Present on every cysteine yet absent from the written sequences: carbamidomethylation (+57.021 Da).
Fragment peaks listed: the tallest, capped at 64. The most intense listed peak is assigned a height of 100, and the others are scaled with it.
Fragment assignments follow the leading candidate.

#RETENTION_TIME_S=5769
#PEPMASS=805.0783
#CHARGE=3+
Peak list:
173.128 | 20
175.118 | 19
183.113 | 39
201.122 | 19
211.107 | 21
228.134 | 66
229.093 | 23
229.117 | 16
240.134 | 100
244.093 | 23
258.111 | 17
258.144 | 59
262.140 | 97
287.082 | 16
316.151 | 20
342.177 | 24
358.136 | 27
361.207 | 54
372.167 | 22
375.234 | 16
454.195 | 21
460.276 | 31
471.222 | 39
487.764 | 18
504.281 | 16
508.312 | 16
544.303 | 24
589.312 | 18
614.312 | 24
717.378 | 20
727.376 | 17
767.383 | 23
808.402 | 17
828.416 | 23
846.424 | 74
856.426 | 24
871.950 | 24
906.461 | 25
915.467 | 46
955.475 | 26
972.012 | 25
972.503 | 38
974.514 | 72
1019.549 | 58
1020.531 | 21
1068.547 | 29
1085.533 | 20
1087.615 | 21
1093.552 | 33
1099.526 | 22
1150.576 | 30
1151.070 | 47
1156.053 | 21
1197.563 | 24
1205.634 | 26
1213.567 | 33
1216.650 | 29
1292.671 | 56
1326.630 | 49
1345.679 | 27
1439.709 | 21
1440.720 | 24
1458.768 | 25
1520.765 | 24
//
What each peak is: {"y2": 262.140, "y3": 361.207, "y4": 460.276, "y5": 589.312, "y6": 717.378, "y7": 846.424, "y8": 974.514, "y8 2+": 487.764, "y9 2+": 544.303, "y10": 1216.650, "y11": 1345.679, "y12": 1458.768, "y14 2+": 871.950, "y15 2+": 915.467, "y16 2+": 972.012, "y18 2+": 1093.552, "y19 2+": 1150.576, "y19 3+": 767.383, "b2": 228.134, "b3": 342.177, "b4": 471.222, "b7": 808.402, "b8": 955.475, "b9": 1068.547, "b11": 1326.630, "b12": 1439.709, "y7-H2O": 828.416, "y15-H2O 2+": 906.461, "b2-NH3": 211.107, "b4-NH3": 454.195, "internal LS-CO": 173.128, "internal LS-H2O": 183.113, "internal LS": 201.122, "internal NN": 229.093, "internal EV": 229.117, "internal KE-H2O": 240.134, "internal NE": 244.093, "internal KE": 258.144, "internal NNE": 358.136, "internal SHF": 372.167, "y19 2+ 13C": 1151.070, "b12 13C": 1440.720}
First choice: INNELSHFLEEIKEQEVVDK 99%
Modifications: none; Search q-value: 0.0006; Protein match: Protein S100-B (S100B, P04271); Species: Homo sapiens; Observed mass: 2412.213 Da; Specificity: one end was not made by the enzyme

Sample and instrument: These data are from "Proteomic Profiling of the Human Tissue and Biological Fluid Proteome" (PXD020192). The sample analysed here came from Homo sapiens. Sample details: material: medulla oblongata; clinical group: normal. Digestion of the proteins employed trypsin. The fragmentation method was HCD, and the measurements were made on Q Exactive HF.